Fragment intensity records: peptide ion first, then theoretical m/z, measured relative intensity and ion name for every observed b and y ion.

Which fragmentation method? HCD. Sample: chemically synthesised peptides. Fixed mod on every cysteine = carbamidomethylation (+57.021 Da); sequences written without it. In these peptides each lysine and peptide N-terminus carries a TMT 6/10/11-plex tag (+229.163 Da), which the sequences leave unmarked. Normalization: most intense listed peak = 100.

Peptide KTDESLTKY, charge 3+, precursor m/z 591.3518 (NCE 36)
182.081	4 y1
294.218	7 b1^2
344.742	6 b2^2
402.255	100 b3^2
466.776	28 b4^2
510.292	33 b5^2
539.339	21 y2
566.834	22 b6^2
587.428	7 b1
617.358	12 b7^2
640.387	39 y3
753.471	14 y4
803.503	15 b3
840.503	25 y5
932.545	7 b4
969.545	40 y6
1019.577	11 b5
1084.572	7 y7
1132.661	10 b6
1185.620	12 y8
1233.709	8 b7

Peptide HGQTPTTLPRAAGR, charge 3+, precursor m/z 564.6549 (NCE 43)
175.119	95 y1
184.118	24 b1^2
232.140	13 y2
276.658	60 b3^2
303.178	20 y3
314.188	35 y6^2
327.182	35 b4^2
367.229	76 b1
370.730	16 y7^2
374.215	62 y4
375.708	7 b5^2
421.254	7 y8^2
424.251	44 b2
426.232	9 b6^2
520.304	55 y10^2
552.309	100 b3
570.828	20 y11^2
627.369	31 y6
634.857	11 y12^2
653.357	95 b4
659.875	9 b10^2
663.368	87 y13^2
740.453	5 y7
750.410	7 b5
759.423	13 b13^2
851.457	9 b6
942.548	7 y9
952.505	7 b7
1039.601	20 y10
1325.728	5 y13

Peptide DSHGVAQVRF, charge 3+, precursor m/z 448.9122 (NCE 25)
285.148	46 b3^2
313.658	100 b4^2
345.197	14 b1
363.193	43 b5^2
398.711	14 b6^2
421.256	7 y3
432.229	7 b2
462.740	7 b7^2
500.770	14 y9^2
549.314	18 y4
569.288	7 b3
620.352	71 y5
626.310	11 b4
719.420	14 y6
776.441	36 y7

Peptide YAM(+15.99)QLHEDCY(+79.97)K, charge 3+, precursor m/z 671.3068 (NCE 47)
310.156	1 y2^2
376.276	45 y1
393.234	55 b1
464.271	100 b2
580.736	6 y6^2
611.306	27 b3
619.305	13 y2
739.365	16 b4
779.336	16 y3
852.449	3 b5
894.363	14 y4
1023.406	4 y5
1160.464	2 y6

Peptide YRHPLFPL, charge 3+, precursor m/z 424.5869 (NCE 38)
132.102	1 y1
229.155	57 y2
275.171	7 b2^2
343.700	31 b3^2
376.223	2 y3
392.227	43 b4^2
393.234	5 b1
440.264	6 y7^2
448.769	100 b5^2
522.303	33 b6^2
549.335	15 b2
686.394	6 b3
896.530	2 b5

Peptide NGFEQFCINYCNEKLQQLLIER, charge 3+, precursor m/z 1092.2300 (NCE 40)
175.119	63 y1
304.162	11 y2
344.213	42 b1
401.235	37 b2
417.246	12 y3
530.330	20 y4
548.303	49 b3
643.414	17 y5
677.346	73 b4
685.440	11 y9^2
771.472	15 y6
805.404	100 b5
886.998	6 y12^2
899.531	26 y7
952.473	46 b6
1012.615	25 y8
1112.503	36 b7
1132.037	8 b14^2
1225.587	10 b8
1339.630	9 b9
1369.873	14 y9
1612.958	7 y11

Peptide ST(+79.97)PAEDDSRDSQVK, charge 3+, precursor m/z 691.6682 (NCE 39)
317.202	8 b1
376.276	21 y1
475.344	10 y2
481.285	2 y6^2
498.216	12 b2
524.801	100 y7^2
582.315	23 y8^2
603.403	4 y3
639.828	8 y9^2
666.306	2 b4
690.435	11 y4
704.349	3 y10^2
739.868	2 y11^2
788.394	70 y12^2
795.349	2 b5
805.462	8 y5
1025.403	3 b7

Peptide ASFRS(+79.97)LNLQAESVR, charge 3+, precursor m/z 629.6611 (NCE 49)
175.119	100 y1
274.187	8 y2
301.207	36 b1
346.208	17 b4^2
361.219	30 y3
388.239	42 b2
490.262	7 y4
535.308	17 b3
543.271	8 b7^2
561.299	17 y5
689.358	12 y6
802.442	9 y7
916.485	7 y8
1029.569	7 y9

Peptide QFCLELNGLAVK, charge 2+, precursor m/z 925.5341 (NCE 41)
358.229	100 b1
376.276	86 y1
475.344	39 y2
505.297	41 b2
546.381	37 y3
659.465	8 y4
665.328	64 b3
716.487	19 y5
778.412	31 b4
830.530	16 y6
907.455	64 b5
943.614	9 y7
1020.539	17 b6
1072.656	5 y8
1134.582	13 b7
1185.740	2 y9
1191.603	14 b8
1304.687	7 b9
1345.771	1 y10
1375.724	3 b10
1474.793	1 b11

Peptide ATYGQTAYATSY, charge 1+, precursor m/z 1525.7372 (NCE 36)
269.113	6 y2
301.207	68 b1
402.255	77 b2
565.318	41 b3
622.340	56 b4
750.398	100 b5
851.446	81 b6
922.483	79 b7
1085.547	37 b8
1156.584	16 b9

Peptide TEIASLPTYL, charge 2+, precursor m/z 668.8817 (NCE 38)
132.102	3 y1
295.165	30 y2
331.218	5 b1
396.213	3 y3
460.260	23 b2
493.266	16 y4
573.345	26 b3
644.382	39 b4
731.414	100 b5
844.498	52 b6
941.551	2 b7
1042.598	8 b8

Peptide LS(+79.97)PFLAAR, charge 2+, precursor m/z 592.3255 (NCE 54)
175.119	100 y1
246.156	14 y2
317.193	12 y3
343.254	38 b1
510.253	2 b2
577.346	6 y5
674.398	35 y6
754.374	1 b4

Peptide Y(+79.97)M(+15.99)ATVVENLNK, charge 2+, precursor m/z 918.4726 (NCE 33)
376.276	38 y1
473.200	26 b1
473.282	3 y6^2
490.319	29 y2
603.403	13 y3
620.235	8 b2
691.272	7 b3
717.446	29 y4
792.320	6 b4
846.488	100 y5
891.388	13 b5
945.557	36 y6
990.457	11 b6
1044.625	17 y7
1119.500	7 b7
1145.673	10 y8
1216.710	11 y9
1233.542	5 b8
1346.626	4 b9
1363.745	3 y10
1460.669	4 b10